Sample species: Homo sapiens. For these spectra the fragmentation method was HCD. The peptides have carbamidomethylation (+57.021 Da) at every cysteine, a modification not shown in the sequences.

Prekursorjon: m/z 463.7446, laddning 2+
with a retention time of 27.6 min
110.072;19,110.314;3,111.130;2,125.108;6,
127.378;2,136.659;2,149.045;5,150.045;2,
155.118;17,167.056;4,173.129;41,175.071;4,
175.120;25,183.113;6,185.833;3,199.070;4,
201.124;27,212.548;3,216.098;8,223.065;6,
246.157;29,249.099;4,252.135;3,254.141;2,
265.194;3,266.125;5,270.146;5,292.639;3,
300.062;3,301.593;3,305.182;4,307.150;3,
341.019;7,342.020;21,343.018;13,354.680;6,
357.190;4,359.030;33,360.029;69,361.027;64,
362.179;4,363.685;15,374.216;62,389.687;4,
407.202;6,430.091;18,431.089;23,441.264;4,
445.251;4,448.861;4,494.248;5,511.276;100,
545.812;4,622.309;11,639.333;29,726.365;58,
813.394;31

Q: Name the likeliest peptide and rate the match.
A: LSSQHQAR (confidence 99%)

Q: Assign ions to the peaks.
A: 175.120 (y(1)); 246.157 (y(2)); 374.216 (y(3)); 511.276 (y(4)); 639.333 (y(5)); 726.365 (y(6)); 363.685 (y(6)^2); 813.394 (y(7)); 407.202 (y(7)^2); 201.124 (b(2)); 357.190 (y(3)-NH3); 494.248 (y(4)-NH3); 622.309 (y(5)-NH3); 354.680 (y(6)-H2O^2); 183.113 (b(2)-H2O); 270.146 (b(3)-H2O); 173.129 (a(2)); 175.071 (int SS); 216.098 (int SQ); 266.125 (int QH); 110.072 (immonium H)